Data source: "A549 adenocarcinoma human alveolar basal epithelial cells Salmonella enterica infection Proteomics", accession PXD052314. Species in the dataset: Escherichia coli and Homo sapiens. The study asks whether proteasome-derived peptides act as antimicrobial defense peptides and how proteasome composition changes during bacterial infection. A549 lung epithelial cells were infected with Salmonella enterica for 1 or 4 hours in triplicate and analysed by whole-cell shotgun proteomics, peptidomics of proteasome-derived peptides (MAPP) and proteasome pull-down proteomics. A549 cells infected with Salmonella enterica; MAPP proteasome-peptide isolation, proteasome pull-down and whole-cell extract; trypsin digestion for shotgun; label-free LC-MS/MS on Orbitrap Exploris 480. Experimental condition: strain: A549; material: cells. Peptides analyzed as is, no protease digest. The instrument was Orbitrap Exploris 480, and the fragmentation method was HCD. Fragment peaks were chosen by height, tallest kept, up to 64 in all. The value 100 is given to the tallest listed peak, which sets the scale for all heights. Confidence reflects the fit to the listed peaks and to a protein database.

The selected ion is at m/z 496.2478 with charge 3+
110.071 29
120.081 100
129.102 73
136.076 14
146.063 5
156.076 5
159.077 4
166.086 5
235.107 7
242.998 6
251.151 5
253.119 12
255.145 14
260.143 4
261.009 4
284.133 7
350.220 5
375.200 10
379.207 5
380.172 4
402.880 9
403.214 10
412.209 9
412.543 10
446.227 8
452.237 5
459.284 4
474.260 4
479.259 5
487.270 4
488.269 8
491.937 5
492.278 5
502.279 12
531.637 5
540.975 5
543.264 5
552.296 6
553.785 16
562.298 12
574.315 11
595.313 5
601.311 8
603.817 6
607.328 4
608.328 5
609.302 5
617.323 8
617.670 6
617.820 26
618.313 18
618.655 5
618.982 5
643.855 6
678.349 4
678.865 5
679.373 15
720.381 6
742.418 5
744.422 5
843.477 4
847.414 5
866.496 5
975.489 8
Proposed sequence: MKKEHVLHCQFS (0.99)
Mods: none
Molecular formula: C65H103N19O17S2
Calculated mass: 1485.7221 Da
Mass error: -0.3 ppm
Backbone bonds with an ion: 6 of 11
From protein: Translation initiation factor eIF2 assembly protein (CDC123, O75794)
Taxon: Homo sapiens
Residues the ladder does not order: K3-L7, F11-S12
Matched peaks:
- immonium H, 110.071
- immonium F, 120.081
- y2-H2O, 235.107
- y2, 253.119
- b2, 260.143
- int(HVL), 350.220
- int(EHVL), 479.259
- b8 2+, 502.279
- b9 2+, 553.785
- b10-NH3 2+, 609.302
- b10 2+, 617.820
- y11 2+, 678.349
- b7, 866.496